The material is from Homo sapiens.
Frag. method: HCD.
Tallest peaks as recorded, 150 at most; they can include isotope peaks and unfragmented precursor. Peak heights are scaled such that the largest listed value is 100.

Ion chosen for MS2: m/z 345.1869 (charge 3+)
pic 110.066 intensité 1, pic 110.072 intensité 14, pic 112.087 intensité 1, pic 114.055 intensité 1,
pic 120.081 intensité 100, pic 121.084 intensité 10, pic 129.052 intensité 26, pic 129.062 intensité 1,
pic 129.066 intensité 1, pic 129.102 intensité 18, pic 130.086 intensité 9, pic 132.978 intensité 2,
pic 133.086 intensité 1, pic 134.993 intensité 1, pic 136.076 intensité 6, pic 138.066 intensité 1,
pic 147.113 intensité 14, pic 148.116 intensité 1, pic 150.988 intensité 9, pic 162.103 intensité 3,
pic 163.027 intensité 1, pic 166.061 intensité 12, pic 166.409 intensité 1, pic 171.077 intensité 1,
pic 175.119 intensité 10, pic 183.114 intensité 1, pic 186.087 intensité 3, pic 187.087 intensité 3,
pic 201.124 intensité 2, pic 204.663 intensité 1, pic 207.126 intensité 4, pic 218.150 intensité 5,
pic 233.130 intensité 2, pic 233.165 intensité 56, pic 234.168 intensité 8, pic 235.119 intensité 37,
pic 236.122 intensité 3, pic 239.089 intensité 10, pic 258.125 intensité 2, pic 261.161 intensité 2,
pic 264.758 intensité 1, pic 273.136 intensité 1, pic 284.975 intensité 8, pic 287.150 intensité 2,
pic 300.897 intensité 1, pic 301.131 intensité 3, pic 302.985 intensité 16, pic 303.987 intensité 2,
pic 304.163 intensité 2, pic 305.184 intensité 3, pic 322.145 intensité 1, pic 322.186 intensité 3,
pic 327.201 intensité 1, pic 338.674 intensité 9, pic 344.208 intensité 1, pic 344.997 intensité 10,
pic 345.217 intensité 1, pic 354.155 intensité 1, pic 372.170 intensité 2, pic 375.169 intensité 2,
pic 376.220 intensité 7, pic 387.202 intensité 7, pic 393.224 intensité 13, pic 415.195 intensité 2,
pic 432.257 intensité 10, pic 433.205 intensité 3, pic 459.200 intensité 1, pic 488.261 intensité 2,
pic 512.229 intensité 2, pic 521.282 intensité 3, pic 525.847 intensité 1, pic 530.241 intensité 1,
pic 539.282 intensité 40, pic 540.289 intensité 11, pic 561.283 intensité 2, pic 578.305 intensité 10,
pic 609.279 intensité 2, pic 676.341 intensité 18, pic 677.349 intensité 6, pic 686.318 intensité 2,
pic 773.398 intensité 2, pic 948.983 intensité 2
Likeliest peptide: FLPHYASAK [99%]
Elemental formula: C50H72N12O12
Theoretical neutral mass: 1032.5393 Da
Bonds covered: 7 of 8
From protein: E3 ubiquitin-protein ligase HECTD3 (HECTD3, Q5T447)
Species: Homo sapiens
Explained peaks: 110.07 [imm. H]; 120.08 [imm. F]; 121.08 [imm. F 13C]; 129.10 [y1-H2O+]; 130.09 [y1-NH3+]; 136.08 [imm. Y]; 147.11 [y1+]; 148.12 [y1+ 13C]; 201.12 [y2-NH3+]; 207.13 [PH-CO internal]; 218.15 [y2+]; 233.17 [a2+]; 234.17 [a2+ 13C]; 235.12 [PH internal]; 236.12 [PH internal 13C]; 261.16 [b2+]; 273.14 [HY-CO internal]; 301.13 [HY internal]; 305.18 [y3+]; 338.67 [y6++]; 372.17 [HYA internal]; 376.22 [y4+]; 387.20 [y7++]; 459.20 [HYAS internal]; 539.28 [y5+]; 540.29 [y5+ 13C]; 676.34 [y6+]; 677.35 [y6+ 13C]; 773.40 [y7+]